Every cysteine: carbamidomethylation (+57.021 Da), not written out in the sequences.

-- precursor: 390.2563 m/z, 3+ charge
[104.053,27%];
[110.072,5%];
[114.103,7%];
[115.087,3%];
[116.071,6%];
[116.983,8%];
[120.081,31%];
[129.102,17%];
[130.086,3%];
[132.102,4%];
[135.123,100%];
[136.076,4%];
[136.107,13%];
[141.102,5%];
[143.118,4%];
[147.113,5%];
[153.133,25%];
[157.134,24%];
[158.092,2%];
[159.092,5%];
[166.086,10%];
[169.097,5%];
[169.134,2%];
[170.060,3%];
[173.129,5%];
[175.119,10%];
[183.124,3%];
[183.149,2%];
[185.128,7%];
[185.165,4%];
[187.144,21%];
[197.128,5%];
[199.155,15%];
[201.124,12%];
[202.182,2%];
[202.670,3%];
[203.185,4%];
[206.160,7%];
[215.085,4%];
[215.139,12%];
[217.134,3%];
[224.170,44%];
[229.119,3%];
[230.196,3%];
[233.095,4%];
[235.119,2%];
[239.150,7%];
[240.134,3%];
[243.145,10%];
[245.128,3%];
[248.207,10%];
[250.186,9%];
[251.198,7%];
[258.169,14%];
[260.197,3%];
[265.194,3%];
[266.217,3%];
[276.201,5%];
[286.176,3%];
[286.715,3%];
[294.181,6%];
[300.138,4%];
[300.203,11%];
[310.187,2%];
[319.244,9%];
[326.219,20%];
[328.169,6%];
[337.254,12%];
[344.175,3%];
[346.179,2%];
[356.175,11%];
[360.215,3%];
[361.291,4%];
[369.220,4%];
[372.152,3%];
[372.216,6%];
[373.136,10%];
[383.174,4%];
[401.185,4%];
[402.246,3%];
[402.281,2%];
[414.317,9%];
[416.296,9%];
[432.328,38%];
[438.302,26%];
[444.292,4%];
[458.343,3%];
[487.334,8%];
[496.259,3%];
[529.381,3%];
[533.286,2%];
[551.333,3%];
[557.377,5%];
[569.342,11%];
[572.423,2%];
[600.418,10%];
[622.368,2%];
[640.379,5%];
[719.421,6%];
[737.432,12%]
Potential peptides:
#1 ALK(+6.02)IPAMTIAK(+6.02), firm, 99%
PTMs: a heavy SILAC label on K3 and a heavy SILAC label on K11; Mass error: +1.6 ppm; Explained intensity: 51%; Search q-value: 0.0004; Protein match: 60 kDa heat shock protein, mitochondrial (Hspd1, P63038)
What each peak is: 153.133: y1 +K(+6.02), 224.170: y2 +A, 337.254: y3 +I, 438.302: y4 +T, 569.342: y5 +M, 640.379: y6 +A, 737.432: y7 +P, 369.220: y7 2+, 185.128: b2 +AL, 319.244: b3 +K(+6.02), 432.328: b4 +I, 529.381: b5 +P, 265.194: b5 2+, 600.418: b6 +A, 135.123: y1-H2O, 136.107: y1-NH3, 206.160: y2-H2O, 551.333: y5-H2O, 622.368: y6-H2O, 719.421: y7-H2O, 360.215: y7-H2O 2+, 414.317: b4-H2O, 157.134: a2, 572.423: a6, 286.176: int. TIA, 300.138: int. PAM, 328.169: int. MTI-H2O, 346.179: int. MTI, 361.291: int. LK(+6.02)I, 401.185: int. PAMT, 416.296: int. K(+6.02)IPA, 458.343: int. LK(+6.02)IP, 104.053: imm(M)

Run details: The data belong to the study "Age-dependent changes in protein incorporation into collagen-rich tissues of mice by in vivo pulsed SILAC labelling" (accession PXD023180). Taxonomy: Mus musculus. Sample conditions: treatment: pulsed SILAC heavy lysine diet. Proteins were subjected to digestion with trypsin. MS/MS fragmentation: HCD.